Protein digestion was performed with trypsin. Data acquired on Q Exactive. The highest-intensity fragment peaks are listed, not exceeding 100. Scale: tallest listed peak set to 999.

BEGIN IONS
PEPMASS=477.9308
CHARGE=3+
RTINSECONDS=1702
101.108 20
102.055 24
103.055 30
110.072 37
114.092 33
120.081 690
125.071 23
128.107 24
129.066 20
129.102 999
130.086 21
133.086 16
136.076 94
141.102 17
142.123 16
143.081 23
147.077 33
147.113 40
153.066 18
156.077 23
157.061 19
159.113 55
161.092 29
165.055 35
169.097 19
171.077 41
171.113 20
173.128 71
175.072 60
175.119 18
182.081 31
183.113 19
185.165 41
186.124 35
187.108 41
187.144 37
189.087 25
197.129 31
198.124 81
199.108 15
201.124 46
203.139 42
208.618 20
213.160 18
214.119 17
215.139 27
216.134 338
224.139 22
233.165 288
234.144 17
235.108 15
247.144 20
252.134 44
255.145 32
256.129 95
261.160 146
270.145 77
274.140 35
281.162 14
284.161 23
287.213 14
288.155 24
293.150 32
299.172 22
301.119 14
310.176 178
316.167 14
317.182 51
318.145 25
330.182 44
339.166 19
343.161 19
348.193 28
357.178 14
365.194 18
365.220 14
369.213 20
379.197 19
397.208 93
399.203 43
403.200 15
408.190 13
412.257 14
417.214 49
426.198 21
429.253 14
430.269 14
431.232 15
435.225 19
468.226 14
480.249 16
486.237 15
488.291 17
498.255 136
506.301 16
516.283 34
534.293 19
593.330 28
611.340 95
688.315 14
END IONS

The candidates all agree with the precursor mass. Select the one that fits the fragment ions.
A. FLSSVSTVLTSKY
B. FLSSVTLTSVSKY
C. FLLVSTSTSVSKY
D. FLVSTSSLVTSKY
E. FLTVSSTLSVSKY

A

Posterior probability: 99%
Peak annotations: 182.081 (y1) | 310.176 (y2) | 397.208 (y3) | 199.108 (y3^2+) | 498.255 (y4) | 611.340 (y5) | 261.160 (b2) | 348.193 (b3) | 435.225 (b4) | 534.293 (b5) | 293.150 (y2-17) | 147.077 (y2-17^2+) | 379.197 (y3-18) | 480.249 (y4-18) | 593.330 (y5-18) | 330.182 (b3-18) | 417.214 (b4-18) | 516.283 (b5-18) | 233.165 (a2) | 506.301 (a5) | 256.129 (int. SSV-18) | 270.145 (int. LSS-18) | 274.140 (int. SSV) | 288.155 (int. LSS) | 299.172 (int. TSK-18) | 317.182 (int. TSK) | 430.269 (int. LTSK) | 101.108 (imm K) | 120.081 (imm F) | 136.076 (imm Y)